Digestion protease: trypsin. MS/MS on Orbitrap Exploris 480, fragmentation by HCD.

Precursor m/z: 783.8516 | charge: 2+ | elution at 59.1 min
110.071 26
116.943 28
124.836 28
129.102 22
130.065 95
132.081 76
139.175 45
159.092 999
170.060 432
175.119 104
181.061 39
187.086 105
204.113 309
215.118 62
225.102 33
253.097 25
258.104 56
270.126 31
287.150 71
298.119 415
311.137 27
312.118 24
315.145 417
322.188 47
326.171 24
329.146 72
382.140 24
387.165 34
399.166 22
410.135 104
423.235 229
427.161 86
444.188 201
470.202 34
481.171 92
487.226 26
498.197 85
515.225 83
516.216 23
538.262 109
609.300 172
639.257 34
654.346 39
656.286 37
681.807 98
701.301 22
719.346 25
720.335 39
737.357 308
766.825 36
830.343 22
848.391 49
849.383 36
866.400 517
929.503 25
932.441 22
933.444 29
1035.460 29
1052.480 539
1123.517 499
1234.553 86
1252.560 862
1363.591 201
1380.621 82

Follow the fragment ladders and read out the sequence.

The neutral mass is 1565.689 Da for the 2+ precursor at m/z 783.8516.

We read the y series from the C-terminus, starting from water plus a proton (19.018):
y1 175.119: +156.101 = R
y2 322.188: +147.069 = F
y3 423.235: +101.047 = T
y4 538.262: +115.027 = D
y5 609.300: +71.038 = A
y6 737.357: +128.057 = Q
y7 866.400: +129.043 = E
y8 1052.480: +186.080 = W
y9 1123.517: +71.037 = A
y10 1252.560: +129.043 = E
y11 1380.621: +128.061 = Q
Taking the last y ion from MH+ leaves 186.07 = W

Here is the b series, read from the N-terminus and starting from a proton (1.007):
b2 315.145: +314.138 = a gap (could be Q + W, in either order)
b3 444.188: +129.043 = E
b4 515.225: +71.037 = A
b5 701.301: +186.076 = W
b6 830.343: +129.042 = E

WQEAWEQADTFR is the matched peptide, and its calculated mass is 1565.690 Da.

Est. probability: 0.99
Labelled peaks: {"imm. W": 159.092, "y1": 175.119, "a2": 287.150, "b2-NH3": 298.119, "internal-QEA-H2O": 311.137, "b2": 315.145, "y2": 322.188, "internal-QEA": 329.146, "internal-EAW": 387.165, "y3": 423.235, "b3-NH3": 427.161, "b3": 444.188, "b4-NH3": 498.197, "b4": 515.225, "y4": 538.262, "y5": 609.300, "y11-H2O 2+": 681.807, "b5": 701.301, "y6-H2O": 719.346, "y6-NH3": 720.335, "y6": 737.357, "b6": 830.343, "y7-H2O": 848.391, "y7": 866.400, "y8-NH3": 1035.460, "y8": 1052.480, "y9": 1123.517, "y10-H2O": 1234.553, "y10": 1252.560, "y11-NH3": 1363.591, "y11": 1380.621}